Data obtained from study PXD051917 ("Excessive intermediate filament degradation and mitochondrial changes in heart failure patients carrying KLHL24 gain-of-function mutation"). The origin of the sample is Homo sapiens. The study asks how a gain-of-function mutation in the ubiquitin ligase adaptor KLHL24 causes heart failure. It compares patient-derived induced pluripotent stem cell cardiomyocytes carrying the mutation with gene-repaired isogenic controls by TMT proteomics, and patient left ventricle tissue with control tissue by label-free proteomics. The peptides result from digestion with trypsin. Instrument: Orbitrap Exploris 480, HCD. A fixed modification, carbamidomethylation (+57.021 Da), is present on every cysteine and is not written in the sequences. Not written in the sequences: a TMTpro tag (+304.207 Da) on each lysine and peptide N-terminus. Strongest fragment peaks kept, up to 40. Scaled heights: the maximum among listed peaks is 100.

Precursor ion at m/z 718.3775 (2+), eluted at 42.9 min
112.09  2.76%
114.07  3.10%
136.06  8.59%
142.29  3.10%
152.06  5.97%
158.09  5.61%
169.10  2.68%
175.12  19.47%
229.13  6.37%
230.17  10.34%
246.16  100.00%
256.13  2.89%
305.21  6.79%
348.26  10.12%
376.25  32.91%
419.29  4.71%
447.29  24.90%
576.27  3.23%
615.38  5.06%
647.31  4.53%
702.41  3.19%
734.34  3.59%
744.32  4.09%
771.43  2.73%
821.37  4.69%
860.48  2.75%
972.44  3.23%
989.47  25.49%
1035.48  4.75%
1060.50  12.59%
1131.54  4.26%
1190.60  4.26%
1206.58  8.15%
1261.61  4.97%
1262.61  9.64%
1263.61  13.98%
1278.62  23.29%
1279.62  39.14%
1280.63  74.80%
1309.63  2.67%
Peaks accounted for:
y2+ 246.16
b1+ 376.25
y11+ 989.47
b2+ 447.29
y1+ 175.12
y12+ 1060.50
a1+ 348.26
intact tag 305.21
y2-NH3+ 229.13
y1-NH3+ 158.09
b4+ 615.38
a2+ 419.29
y9+ 821.37
y7+ 647.31
b11+ 1190.60
y8+ 734.34
y6+ 576.27
y11-NH3+ 972.44
b5+ 702.41
int PAS 256.13
imm. R-NH3 112.09
b7+ 860.48
b6-H2O+ 771.43
int AP 169.10
ID: AAPASSAGASDAR
Confidence in the match: confident
Modified residues: only the fixed ones | Calculated mass: 1434.7388 Da | Precursor mass error: +1.2 ppm | Intensity explained: 57% | Bond coverage: 8 of 12 | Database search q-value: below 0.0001 | From protein: Lysophosphatidylcholine acyltransferase 1 (LPCAT1, Q8NF37) | Residues whose order the peaks leave open: P3-A4, G8-D11